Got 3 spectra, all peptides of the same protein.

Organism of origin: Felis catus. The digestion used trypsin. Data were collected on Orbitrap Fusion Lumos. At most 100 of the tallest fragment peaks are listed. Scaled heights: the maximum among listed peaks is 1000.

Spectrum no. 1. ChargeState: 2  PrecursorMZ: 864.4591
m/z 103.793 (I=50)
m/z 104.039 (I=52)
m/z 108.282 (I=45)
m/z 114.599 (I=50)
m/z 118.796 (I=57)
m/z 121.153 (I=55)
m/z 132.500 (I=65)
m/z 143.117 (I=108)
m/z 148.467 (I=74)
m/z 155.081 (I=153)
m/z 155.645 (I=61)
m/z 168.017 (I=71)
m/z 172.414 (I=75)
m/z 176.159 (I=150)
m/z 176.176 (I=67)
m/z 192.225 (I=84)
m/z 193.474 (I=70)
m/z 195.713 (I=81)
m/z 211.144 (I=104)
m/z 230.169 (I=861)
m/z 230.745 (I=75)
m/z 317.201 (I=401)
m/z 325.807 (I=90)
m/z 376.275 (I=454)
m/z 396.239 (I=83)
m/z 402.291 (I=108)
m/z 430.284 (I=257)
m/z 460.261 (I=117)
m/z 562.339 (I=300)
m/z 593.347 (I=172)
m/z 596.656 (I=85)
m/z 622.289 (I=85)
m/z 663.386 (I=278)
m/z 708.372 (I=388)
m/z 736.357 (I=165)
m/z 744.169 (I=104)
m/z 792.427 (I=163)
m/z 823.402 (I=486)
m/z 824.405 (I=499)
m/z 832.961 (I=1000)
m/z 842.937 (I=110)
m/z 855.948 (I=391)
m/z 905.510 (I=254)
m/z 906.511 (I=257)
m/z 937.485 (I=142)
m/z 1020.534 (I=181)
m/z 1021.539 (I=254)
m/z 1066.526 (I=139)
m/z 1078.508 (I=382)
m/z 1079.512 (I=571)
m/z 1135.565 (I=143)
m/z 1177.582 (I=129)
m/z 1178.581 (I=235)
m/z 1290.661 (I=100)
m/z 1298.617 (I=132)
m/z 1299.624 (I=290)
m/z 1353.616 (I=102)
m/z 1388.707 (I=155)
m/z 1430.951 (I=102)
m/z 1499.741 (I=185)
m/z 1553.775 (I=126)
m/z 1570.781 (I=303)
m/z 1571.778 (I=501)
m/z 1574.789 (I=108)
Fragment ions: 376.275 [y1] | 562.339 [y3] | 663.386 [y4] | 792.427 [y5] | 905.510 [y6] | 1020.534 [y7] | 1135.565 [y8] | 1298.617 [y9] | 317.201 [b1] | 430.284 [b2] | 593.347 [b3] | 708.372 [b4] | 823.402 [b5] | 402.291 [a2] | 855.948 [precursor-NH3 2+] | 230.169 [intact tag] | 824.405 [b5 isotope] | 906.511 [y6 isotope]
Top candidate: [+229.1629]-SLYDDIETGEK[+229.1629], 99%

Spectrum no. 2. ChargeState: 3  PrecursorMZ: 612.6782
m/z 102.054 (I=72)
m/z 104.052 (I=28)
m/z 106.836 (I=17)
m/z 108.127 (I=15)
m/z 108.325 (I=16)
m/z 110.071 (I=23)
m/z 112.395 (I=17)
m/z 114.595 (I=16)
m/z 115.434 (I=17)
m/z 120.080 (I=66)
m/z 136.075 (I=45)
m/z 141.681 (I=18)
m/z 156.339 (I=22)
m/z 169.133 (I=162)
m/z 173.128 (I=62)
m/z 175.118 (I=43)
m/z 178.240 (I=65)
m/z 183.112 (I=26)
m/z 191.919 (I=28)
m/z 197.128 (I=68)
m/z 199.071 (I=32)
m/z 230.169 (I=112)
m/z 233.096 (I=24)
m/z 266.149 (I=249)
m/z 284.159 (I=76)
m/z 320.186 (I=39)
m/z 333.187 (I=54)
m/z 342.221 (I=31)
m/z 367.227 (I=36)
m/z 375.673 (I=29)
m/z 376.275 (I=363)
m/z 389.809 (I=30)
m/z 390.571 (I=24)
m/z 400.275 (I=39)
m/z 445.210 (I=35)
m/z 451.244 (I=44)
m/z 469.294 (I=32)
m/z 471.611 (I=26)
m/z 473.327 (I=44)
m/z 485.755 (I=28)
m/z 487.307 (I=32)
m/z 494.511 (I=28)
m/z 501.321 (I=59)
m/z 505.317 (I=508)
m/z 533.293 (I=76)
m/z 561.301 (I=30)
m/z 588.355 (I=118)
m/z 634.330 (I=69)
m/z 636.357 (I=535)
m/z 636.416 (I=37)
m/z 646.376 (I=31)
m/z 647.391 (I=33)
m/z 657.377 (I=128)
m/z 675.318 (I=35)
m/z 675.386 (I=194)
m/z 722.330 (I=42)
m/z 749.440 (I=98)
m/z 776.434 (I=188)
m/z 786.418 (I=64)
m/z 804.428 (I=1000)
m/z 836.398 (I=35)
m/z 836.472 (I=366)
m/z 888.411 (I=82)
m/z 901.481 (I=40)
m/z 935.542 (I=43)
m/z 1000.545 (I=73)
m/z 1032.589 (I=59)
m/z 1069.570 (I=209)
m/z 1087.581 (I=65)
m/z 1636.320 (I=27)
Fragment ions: 376.275 [y1] | 505.317 [y2] | 636.357 [y3] | 749.440 [y4] | 836.472 [y5] | 935.542 [y6] | 1032.589 [y7] | 400.275 [b2] | 501.321 [b3] | 588.355 [b4] | 675.386 [b5] | 804.428 [b6] | 901.481 [b7] | 1000.545 [b8] | 1087.581 [b9] | 487.307 [y2-H2O] | 657.377 [b5-H2O] | 786.418 [b6-H2O] | 1069.570 [b9-H2O] | 473.327 [a3] | 647.391 [a5] | 776.434 [a6] | 169.133 [internal-PV-CO] | 197.128 [internal-PV] | 266.149 [internal-PVS-H2O] | 284.159 [internal-PVS] | 102.054 [imm(E)] | 104.052 [imm(M)] | 230.169 [intact tag]
Top candidate: [+229.1629]-GLTSSEPVSIMEK[+229.1629], 99%

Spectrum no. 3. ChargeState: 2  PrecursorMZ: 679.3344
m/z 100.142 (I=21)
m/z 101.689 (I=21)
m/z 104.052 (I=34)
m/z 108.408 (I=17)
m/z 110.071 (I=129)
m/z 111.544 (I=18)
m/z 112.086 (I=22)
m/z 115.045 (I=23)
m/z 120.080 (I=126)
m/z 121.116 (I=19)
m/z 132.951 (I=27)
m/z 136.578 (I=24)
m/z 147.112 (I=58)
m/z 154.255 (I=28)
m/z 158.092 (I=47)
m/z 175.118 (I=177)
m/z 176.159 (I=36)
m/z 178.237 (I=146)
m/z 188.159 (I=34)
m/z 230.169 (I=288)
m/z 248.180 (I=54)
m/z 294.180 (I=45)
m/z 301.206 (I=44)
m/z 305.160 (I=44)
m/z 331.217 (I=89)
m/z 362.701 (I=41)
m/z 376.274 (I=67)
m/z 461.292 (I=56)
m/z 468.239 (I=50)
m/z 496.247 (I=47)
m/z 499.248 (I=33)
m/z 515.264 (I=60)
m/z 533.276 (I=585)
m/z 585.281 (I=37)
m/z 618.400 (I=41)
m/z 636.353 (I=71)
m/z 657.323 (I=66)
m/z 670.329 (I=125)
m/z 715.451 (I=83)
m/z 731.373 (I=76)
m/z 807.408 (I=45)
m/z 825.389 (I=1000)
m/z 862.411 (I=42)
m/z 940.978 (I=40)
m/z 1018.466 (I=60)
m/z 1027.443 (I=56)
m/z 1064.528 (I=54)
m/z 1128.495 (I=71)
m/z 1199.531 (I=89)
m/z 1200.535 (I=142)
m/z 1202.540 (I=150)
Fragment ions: 175.118 [y1] | 496.247 [y4] | 825.389 [y7] | 1027.443 [y9] | 331.217 [b1] | 533.276 [b3] | 731.373 [b5] | 862.411 [b6] | 158.092 [y1-NH3] | 305.160 [y2-NH3] | 515.264 [b3-H2O] | 1018.466 [b8-H2O] | 670.329 [precursor-H2O 2+] | 104.052 [imm(M)] | 112.086 [imm(R-NH3)] | 120.080 [imm(F)] | 230.169 [intact tag]
Top candidate: [+229.1629]-TSDPTMSSFR, 99%

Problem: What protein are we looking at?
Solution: Collagen type XII alpha 1 chain (COL12A1, A0ABI7XGY5).